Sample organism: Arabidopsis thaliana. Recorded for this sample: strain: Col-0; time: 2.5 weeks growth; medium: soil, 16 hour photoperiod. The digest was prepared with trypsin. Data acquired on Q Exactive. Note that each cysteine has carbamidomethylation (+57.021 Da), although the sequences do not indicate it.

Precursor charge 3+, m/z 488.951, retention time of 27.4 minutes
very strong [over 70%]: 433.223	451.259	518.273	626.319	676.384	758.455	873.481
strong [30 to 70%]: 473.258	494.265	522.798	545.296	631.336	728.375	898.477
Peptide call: LGHIVTNYHVIAK
ID confidence: 90%
Mods: none
Molecular formula: C68H109N19O17
Theoretical neutral mass: 1463.8249 Da
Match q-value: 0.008
Fragment annotation: y8²⁺ at 473.258, y9²⁺ at 522.798, y12²⁺ at 676.384, b8 at 898.477, b9²⁺ at 518.273